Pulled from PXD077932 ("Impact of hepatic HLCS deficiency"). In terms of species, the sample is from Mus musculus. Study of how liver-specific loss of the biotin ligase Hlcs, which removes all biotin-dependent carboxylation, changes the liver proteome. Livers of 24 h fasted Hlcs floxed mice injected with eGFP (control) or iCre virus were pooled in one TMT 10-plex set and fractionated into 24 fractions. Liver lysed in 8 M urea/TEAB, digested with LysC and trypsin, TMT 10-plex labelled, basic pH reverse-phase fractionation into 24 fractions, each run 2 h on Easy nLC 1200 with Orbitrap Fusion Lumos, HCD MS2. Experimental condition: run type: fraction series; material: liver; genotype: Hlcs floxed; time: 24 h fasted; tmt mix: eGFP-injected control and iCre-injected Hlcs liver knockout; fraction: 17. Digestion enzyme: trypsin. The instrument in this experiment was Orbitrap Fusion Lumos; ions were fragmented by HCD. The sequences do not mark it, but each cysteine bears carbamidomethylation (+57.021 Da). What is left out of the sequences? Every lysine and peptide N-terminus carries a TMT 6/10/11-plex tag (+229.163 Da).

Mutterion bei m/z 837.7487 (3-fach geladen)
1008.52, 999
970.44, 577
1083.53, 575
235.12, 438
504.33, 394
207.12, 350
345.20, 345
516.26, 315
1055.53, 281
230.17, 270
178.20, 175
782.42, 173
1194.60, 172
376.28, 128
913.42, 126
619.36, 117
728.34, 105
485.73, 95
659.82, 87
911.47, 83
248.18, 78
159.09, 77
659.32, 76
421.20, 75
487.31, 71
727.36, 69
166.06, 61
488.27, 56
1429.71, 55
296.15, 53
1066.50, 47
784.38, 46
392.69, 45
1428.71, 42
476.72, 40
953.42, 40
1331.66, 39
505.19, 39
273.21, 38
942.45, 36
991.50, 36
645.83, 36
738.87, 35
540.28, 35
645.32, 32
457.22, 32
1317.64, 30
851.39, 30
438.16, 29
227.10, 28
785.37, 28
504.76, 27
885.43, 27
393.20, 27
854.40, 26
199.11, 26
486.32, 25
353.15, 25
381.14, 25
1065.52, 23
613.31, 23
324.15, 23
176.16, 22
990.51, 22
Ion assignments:
m/z 376.28: y1 +K
m/z 504.33: y2 +Q
m/z 619.36: y3 +D
m/z 782.42: y4 +Y
m/z 911.47: y5 +E
m/z 1008.52: y6 +P
m/z 504.76: y6^2
m/z 1194.60: y7 +W
m/z 1331.66: y8 +H
m/z 1428.71: y9 +P
m/z 345.20: b1 +N[Deamidated]
m/z 516.26: b3 +GN
m/z 613.31: b4 +P
m/z 727.36: b5 +N
m/z 784.38: b6 +G
m/z 913.42: b7 +E
m/z 970.44: b8 +G
m/z 1083.53: b9 +L
m/z 1317.64: b11 +PH
m/z 659.32: b11^2
m/z 486.32: y2-H2O
m/z 487.31: y2-NH3
m/z 990.51: y6-H2O
m/z 991.50: y6-NH3
m/z 953.42: b8-NH3
m/z 1065.52: b9-H2O
m/z 1066.50: b9-NH3
m/z 488.27: a3
m/z 885.43: a7
m/z 942.45: a8
m/z 1055.53: a9
m/z 199.11: int PE-CO
m/z 207.12: int PH-CO
m/z 227.10: int PE
m/z 235.12: int PH
m/z 296.15: int HW-CO
m/z 324.15: int HW
m/z 421.20: int PHW
m/z 505.19: int PEYD
m/z 159.09: W immonium
m/z 230.17: tag ion
m/z 659.82: b11^2+i
m/z 1429.71: y9+i
Best hit: N[Deamidated]GNPNGEGLPHWPEYDQK (0.98)
Mods: deamidation on N1; Elemental formula: C106[13C]8H165N27[15N]2O35; Mass error: +0.4 ppm; Share of listed intensity explained: 87%; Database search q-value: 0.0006; Protein match: Liver carboxylesterase 1 (Ces1, Q8VCC2); Protein positions: 504-521; Order not shown by the fragments: G2-N3